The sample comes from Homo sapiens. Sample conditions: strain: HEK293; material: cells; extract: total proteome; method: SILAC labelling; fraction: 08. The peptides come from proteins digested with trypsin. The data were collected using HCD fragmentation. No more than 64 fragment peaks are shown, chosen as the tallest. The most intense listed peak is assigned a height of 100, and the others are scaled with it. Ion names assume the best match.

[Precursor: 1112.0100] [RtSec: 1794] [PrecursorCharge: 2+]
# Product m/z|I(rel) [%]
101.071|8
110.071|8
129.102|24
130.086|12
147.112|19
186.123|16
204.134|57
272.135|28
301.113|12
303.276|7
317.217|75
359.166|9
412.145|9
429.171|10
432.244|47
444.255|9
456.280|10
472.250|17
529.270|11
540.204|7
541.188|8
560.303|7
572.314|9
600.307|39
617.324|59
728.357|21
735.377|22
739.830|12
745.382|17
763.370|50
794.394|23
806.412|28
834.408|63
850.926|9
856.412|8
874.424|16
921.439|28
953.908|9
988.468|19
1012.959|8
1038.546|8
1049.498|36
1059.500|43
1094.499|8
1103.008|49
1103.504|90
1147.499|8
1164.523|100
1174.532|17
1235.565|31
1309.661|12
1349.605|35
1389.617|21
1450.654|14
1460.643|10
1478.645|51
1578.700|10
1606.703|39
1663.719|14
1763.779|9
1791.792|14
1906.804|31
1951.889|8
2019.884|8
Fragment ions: b11 = 1164.52, parent-NH3(2+) = 1103.50, y3 = 317.22, b8 = 834.41, y6 = 617.32, y2 = 204.13, b14 = 1478.65, b7 = 763.37, parent-H2O(2+) = 1103.01, y4 = 432.24, y10 = 1059.50, b6 = 600.31, b15 = 1606.70, b10 = 1049.50, b13 = 1349.61, b18 = 1906.80, b12 = 1235.57, b2 = 272.14, b9 = 921.44, a8 = 806.41, y1-H2O = 129.10, a7 = 735.38, y13 = 1389.62, y7-NH3 = 728.36, y1 = 147.11, y9 = 988.47, b4 = 472.25, y11 = 1174.53, y7 = 745.38, y8 = 874.42, y2-H2O = 186.12, b17 = 1791.79, a14 = 1450.65, b16 = 1663.72, internal-DAN = 301.11, y1-NH3 = 130.09, b14(2+) = 739.83, b5 = 529.27, y14 = 1460.64, a15 = 1578.70, internal-QDAN = 429.17, a4 = 444.26, a17 = 1763.78, b3 = 359.17, b18(2+) = 953.91, a6 = 572.31, imm Q = 101.07, y19 = 1951.89, y8-H2O = 856.41, b11-NH3 = 1147.50, b19 = 2019.88, y5 = 560.30
Best hit: RDSLGAYASQDANEQGQDLGK
Confidence in the match: 99%
PTMs: none | Calculated monoisotopic mass: 2222.0200 Da | Precursor error: -6.5 ppm | Intensity explained: 92% | Bonds covered: 19 of 20 | From protein: 182 kDa tankyrase-1-binding protein (TNKS1BP1, Q9C0C2) | Position in protein: 891-911 | Measured neutral mass: 2222.005 Da | Order not fixed by the main ion series: R1-D2